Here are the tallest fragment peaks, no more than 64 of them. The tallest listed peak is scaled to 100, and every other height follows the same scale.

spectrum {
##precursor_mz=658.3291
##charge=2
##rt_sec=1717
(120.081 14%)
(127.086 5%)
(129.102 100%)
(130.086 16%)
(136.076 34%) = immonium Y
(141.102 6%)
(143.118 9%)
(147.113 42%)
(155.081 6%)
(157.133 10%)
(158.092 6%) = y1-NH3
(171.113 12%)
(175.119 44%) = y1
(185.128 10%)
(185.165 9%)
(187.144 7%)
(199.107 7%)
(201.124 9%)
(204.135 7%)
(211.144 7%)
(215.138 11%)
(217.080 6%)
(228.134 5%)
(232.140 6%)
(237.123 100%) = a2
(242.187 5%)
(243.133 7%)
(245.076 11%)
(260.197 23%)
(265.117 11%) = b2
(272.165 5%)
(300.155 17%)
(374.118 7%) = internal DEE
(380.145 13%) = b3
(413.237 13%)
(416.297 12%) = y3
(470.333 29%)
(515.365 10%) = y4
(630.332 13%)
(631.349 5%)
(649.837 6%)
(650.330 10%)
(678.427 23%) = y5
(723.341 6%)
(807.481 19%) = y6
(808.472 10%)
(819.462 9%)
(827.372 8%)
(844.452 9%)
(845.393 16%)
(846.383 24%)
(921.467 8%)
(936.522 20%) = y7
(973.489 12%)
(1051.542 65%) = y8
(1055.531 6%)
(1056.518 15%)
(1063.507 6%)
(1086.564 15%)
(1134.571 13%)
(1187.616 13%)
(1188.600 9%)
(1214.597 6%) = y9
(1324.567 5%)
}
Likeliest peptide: TYDEEYVLKR
Reliability: 0.99
Mods: none
Molecular formula: C59H90N14O20
Calculated monoisotopic mass: 1314.6456 Da
Matched intensity: 37%
Bonds covered: 8 of 9
From protein: (thale cress) hypothetical protein (AXX17_At3g07450, A0A384LA38)
Order taken from the database: L8-K9

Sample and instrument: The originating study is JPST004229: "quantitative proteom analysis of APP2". Species: Arabidopsis thaliana. Enzyme used for proteolysis: trypsin. How were the spectra acquired? On Orbitrap Exploris 480, using HCD.